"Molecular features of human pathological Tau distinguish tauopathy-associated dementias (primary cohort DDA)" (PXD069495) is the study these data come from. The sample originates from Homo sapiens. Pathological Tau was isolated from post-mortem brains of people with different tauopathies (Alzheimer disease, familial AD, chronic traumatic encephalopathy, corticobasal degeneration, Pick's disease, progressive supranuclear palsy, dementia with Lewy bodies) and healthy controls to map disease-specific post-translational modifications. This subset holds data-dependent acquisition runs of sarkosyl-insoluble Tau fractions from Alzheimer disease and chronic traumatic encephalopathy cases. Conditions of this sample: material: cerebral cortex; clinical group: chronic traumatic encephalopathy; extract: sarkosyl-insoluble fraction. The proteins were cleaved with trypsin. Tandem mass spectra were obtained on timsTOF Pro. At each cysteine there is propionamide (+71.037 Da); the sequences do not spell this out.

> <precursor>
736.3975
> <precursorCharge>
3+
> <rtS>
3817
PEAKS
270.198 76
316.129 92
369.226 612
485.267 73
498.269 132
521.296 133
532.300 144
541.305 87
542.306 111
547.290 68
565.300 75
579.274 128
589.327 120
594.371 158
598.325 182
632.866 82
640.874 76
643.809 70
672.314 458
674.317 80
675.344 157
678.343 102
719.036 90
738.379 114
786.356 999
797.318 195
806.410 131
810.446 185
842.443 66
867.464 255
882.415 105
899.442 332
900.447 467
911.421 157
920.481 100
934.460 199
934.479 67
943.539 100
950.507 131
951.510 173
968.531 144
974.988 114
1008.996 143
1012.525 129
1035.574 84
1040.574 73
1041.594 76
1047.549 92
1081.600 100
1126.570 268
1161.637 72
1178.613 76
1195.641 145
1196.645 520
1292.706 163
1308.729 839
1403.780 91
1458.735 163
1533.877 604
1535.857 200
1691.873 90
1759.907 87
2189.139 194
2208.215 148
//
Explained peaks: y3 at 369.226; y4 at 498.269; y5 at 672.314; y6 at 786.356; y7 at 899.442; y8 at 1012.525; y9 at 1126.570; y18²⁺ at 1047.549; b5 at 594.371; b7 at 810.446; b8 at 867.464; b10 at 1081.600; b10²⁺ at 541.305; b11 at 1195.641; b11²⁺ at 598.325; b12 at 1308.729; b14 at 1535.857; y7-NH3 at 882.415; b9-H2O at 950.507; b10-H2O²⁺ at 532.300; b11-NH3 at 1178.613; b11-H2O²⁺ at 589.327; b15-H2O at 1691.873
Likeliest peptide: IRPLNSEGTLNLLNCEPPR, 99%
Molecular formula: C94H159N29O30S
Explained intensity: 50%
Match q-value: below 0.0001
From protein: Serine/threonine-protein kinase MRCK beta (CDC42BPB, Q9Y5S2)
Organism: Homo sapiens
Precursor neutral mass: 2206.171 Da
Order taken from the database: R2-N5, S6-E7, T9-L10, P17-R19